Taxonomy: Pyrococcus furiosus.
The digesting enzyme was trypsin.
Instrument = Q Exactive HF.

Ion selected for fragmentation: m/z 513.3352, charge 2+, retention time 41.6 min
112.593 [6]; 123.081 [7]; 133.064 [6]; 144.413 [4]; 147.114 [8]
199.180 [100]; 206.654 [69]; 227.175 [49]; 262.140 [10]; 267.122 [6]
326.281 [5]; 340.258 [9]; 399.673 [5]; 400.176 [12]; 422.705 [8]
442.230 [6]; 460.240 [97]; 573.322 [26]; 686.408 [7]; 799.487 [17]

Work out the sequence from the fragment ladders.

The precursor at m/z 513.3352 with charge 2+ has a neutral mass of 1024.656 Da.

y series, read from the C-terminus, beginning at water plus a proton (19.018):
y1 147.114: +128.096 = K
y2 262.140: +115.026 = D
y4 460.240: +198.100 = a gap that may be P + T (this step gives no order)
y5 573.322: +113.082 = L/I
y6 686.408: +113.086 = L/I
y7 799.487: +113.079 = L/I
From: last y ion; to: whole peptide (MH+); difference: 226.18 = a gap consistent with L/I + L/I

Take a proton (1.007) as the start and read the b series from the N-terminus:
b2 227.175: +226.168 = a gap consistent with L/I + L/I
b3 340.258: +113.083 = L/I

Result: <gap 226.168>LLL<gap 198.100>DK, incomplete where a mass is shown. Any L could be I.

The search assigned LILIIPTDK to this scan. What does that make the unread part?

226.168 = LI (calculated 226.168)
198.100 = PT (calculated 198.100)
Whole peptide: calculated 1024.653 Da, measured 1024.656.

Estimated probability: 0.99
Ions assigned:
199.18,a_2
460.24,y_4
227.18,b_2
573.32,y_5
799.49,y_7
262.14,y_2
340.26,b_3
147.11,y_1
686.41,y_6
442.23,y_4-H2O